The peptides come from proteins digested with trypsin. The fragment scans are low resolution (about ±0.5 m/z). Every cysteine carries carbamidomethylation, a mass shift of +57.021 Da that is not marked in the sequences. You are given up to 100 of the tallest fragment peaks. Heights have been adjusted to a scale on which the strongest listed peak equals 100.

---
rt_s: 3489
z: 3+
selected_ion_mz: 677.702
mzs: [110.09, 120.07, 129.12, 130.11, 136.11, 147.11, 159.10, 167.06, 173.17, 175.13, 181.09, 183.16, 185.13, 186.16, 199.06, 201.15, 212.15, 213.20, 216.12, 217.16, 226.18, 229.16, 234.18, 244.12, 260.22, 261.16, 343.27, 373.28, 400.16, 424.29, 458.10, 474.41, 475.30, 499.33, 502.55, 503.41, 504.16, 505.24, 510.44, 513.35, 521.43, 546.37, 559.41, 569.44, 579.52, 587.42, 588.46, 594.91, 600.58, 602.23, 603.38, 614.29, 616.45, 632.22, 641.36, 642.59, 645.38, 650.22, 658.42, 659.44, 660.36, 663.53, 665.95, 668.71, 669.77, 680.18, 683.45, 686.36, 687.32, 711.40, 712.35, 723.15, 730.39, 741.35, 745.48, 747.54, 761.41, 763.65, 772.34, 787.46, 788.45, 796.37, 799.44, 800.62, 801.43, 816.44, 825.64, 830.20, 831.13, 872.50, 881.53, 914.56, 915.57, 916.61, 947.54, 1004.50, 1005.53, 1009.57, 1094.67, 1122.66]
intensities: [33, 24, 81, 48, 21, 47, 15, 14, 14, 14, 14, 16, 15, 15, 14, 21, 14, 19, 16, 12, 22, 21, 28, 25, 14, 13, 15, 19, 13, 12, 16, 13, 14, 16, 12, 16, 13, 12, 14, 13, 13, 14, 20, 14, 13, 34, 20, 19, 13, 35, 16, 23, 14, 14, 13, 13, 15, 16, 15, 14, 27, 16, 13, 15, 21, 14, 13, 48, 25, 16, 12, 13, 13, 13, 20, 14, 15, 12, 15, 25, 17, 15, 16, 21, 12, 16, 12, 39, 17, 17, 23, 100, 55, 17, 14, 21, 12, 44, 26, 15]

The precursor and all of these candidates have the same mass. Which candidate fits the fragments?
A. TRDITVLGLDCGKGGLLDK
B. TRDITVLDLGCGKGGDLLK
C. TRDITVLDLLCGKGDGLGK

(B)

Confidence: secure
Annotated peaks: {"b8": 914.56, "y1-H2O": 129.12, "b8 13C": 915.57, "b6": 686.36, "y1": 147.11, "b9-H2O": 1009.57, "y16++ or b16++": 830.20, "y6": 602.23, "b5": 587.42, "y8": 787.46, "b6 13C": 687.32, "y10": 1004.50, "y11++": 559.41, "y3": 373.28, "y6 13C": 603.38, "b7": 799.44, "b15++": 772.34, "a6": 658.42, "y9": 947.54, "y2": 260.22, "y9++": 474.41, "y7": 730.39, "y14++": 723.15, "y10 13C": 1005.53}